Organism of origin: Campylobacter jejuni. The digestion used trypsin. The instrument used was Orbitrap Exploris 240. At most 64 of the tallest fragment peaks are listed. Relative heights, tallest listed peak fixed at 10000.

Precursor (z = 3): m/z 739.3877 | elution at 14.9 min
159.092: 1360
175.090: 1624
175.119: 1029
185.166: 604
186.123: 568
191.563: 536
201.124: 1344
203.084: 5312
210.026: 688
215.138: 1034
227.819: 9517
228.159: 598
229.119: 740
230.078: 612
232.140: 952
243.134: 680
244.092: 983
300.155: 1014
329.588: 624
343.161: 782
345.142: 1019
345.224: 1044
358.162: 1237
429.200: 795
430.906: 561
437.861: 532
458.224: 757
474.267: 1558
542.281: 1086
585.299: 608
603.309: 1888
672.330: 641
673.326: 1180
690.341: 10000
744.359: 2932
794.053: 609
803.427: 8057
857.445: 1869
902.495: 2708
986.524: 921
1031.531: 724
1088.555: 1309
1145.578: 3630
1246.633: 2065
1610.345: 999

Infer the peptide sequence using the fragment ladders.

The precursor, m/z 739.3877 with charge state 3+, has neutral mass 2215.141 Da.

y ladder as read from the C-terminus, with water plus a proton (19.018) as the base:
y1 175.119: +156.101 = R
y2 232.140: +57.021 = G
y3 345.224: +113.084 = L/I
y4 474.267: +129.043 = E
y5 603.309: +129.042 = E
y6 690.341: +87.032 = S
y7 803.427: +113.086 = L/I
y8 902.495: +99.068 = V
y9 1031.531: +129.036 = E
y10 1088.555: +57.024 = G
y11 1145.578: +57.023 = G
y12 1246.633: +101.055 = T
Whole peptide (MH+) minus the last y ion: 969.52 = residues not identified by this step

Start at 1.007 (a proton) and follow the b series from the N-terminus:
b2 203.084: +202.077 = a gap consistent with A + M, or C + V, or D + S, or T + T
b? 673.326: +470.242 = residues not identified by this step
b? 744.359: +71.033 = A
b? 857.445: +113.086 = L/I

b 857.445 plus y 1246.633 differs from the neutral mass plus two protons by 113.08 = L/I

Partial sequence: <gap 202.077><gap 470.242>ALLTGGEVLSEELGR. Any L could be I.

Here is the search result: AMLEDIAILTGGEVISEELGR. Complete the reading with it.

- AM: calculated 202.078, observed 202.077
- LEDI: calculated 470.238, observed 470.242
The whole peptide comes to 2215.141 Da, against 2215.141 measured.

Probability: 99%
Annotation: a2 at 175.090 | y1 at 175.119 | internal IS at 201.124 | b2 at 203.084 | internal LT at 215.138 | internal DI at 229.119 | y2 at 232.140 | internal LE at 243.134 | internal GGE at 244.092 | internal DIA at 300.155 | internal GGEV at 343.161 | internal TGGE at 345.142 | y3 at 345.224 | internal LED at 358.162 | internal EDIA at 429.200 | y4 at 474.267 | y5-H2O at 585.299 | y5 at 603.309 | y6-H2O at 672.330 | b6 at 673.326 | y6 at 690.341 | b7 at 744.359 | y7 at 803.427 | b8 at 857.445 | y8 at 902.495 | y9 at 1031.531 | y10 at 1088.555 | y11 at 1145.578 | y12 at 1246.633